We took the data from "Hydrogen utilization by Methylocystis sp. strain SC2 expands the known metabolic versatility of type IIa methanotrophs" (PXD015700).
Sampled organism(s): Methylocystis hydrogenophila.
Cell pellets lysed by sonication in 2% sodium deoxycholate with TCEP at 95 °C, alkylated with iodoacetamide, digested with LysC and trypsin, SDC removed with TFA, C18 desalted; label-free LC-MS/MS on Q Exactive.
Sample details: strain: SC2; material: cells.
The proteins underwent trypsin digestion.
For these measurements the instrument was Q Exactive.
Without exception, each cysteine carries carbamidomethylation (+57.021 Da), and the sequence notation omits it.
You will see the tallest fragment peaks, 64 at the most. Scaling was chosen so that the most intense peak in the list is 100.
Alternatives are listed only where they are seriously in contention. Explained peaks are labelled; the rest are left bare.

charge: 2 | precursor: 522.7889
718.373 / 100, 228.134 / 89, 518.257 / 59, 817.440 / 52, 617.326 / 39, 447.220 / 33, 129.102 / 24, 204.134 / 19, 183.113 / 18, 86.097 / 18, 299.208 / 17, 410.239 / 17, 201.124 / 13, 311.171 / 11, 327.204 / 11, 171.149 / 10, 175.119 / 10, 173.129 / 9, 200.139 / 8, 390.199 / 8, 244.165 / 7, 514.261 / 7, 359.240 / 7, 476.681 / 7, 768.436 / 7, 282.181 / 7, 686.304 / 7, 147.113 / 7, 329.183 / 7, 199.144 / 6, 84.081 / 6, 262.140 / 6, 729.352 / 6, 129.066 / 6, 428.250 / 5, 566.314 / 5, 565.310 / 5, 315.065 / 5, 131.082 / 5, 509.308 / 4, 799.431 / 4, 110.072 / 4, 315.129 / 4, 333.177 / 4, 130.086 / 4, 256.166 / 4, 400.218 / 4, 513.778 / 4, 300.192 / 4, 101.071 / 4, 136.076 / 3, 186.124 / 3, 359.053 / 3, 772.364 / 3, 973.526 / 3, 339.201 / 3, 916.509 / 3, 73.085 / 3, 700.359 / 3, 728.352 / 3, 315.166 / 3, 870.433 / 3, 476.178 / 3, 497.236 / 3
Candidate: unassigned
Neutral mass: 1043.563 Da